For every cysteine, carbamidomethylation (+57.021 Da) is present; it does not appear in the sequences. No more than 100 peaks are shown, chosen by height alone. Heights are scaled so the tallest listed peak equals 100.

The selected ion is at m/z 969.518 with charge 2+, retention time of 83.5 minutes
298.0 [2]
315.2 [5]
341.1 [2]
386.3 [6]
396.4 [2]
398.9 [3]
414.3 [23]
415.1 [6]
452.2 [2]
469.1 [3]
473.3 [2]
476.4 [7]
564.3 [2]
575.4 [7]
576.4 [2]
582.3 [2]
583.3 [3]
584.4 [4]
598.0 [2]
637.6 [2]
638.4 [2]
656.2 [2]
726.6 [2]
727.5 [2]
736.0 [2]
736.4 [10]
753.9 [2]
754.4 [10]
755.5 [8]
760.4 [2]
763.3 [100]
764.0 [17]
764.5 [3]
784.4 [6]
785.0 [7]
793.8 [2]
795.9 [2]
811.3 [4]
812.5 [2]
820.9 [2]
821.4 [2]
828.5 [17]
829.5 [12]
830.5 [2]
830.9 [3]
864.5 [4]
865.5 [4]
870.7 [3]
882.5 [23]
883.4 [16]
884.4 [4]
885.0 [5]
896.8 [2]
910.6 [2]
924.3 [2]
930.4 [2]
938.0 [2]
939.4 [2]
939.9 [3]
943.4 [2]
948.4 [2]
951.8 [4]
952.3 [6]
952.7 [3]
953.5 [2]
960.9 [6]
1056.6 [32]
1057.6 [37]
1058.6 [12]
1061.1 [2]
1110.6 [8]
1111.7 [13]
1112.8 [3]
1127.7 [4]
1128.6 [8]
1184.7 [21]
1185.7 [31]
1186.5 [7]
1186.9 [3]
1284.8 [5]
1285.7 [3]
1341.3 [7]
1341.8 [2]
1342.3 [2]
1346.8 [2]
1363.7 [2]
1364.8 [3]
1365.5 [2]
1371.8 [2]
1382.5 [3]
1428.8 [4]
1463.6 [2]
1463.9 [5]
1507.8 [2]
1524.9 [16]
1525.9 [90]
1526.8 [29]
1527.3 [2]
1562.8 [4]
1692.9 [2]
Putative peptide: AVSGVPGSVGAPMPGVVVETK 0.90
Mods: none; Monoisotopic mass: 1937.0292 Da; Explained intensity: 40%; Cleavages seen: 8 of 20; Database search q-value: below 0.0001; Stretches of unproven order: A1-G4, P6-V9, P12-M13, P14-V16, V18-K21
Fragment matches: 763.3 y16^2, 1056.6 y10, 882.5 b11, 414.3 b5, 1184.7 y12, 828.5 y8, 883.4 b11 M+1, 1524.9 y16, 754.4 b9, 736.4 b9-H2O, 476.4 y4, 575.4 y5, 415.1 b5 M+1, 386.3 a5, 315.2 b4, 1127.7 y11, 864.5 b11-H2O, 1363.7 b16, 576.4 y5 M+1, 1507.8 y16-NH3

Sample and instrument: Source organism: Prymnesium parvum. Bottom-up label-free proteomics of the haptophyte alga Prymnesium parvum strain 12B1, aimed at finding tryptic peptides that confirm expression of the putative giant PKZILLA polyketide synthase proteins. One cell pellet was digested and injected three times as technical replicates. Sample details: strain: 12B1; material: lyophilized cell pellet; extract: tryptic peptides (urea/SDS lysate). Cleavage enzyme: trypsin. MS2 spectra: CID, acquired on Orbitrap Fusion. The fragment scans are low resolution (about ±0.5 m/z).